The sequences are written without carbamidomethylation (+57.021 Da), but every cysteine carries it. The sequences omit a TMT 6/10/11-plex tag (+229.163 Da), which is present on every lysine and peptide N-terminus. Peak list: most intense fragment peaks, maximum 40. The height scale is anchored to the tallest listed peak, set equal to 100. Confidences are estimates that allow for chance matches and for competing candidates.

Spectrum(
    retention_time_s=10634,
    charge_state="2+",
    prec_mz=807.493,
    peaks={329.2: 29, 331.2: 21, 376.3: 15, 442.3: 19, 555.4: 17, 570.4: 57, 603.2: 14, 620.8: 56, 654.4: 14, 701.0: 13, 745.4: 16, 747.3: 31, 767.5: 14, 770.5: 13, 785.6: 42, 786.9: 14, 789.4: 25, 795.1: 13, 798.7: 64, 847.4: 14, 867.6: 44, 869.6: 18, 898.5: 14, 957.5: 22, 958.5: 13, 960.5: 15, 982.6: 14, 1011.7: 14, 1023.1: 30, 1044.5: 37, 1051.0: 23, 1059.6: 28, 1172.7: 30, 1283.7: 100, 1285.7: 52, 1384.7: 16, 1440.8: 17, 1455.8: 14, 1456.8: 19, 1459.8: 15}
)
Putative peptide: VILTNVLGTELGR (prob. 99%)
Mods: only the fixed ones | Monoisotopic mass: 1612.9715 Da | Explained intensity: 32% | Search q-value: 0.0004 | Species: Homo sapiens
Peak labels: 329.2 -> b(1), 442.3 -> b(2), 555.4 -> b(3), 745.4 -> y(7), 770.5 -> b(5), 798.7 -> prec-H2O(2+), 869.6 -> b(6), 958.5 -> y(9), 982.6 -> b(7), 1011.7 -> a(8), 1059.6 -> y(10), 1172.7 -> y(11), 1285.7 -> y(12)

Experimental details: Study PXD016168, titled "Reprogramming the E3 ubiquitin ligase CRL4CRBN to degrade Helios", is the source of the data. This one is from Homo sapiens. The protease here was trypsin. The instrument in this experiment was Orbitrap Fusion Lumos; ions were fragmented by CID. Fragment m/z values are accurate only to about 0.5.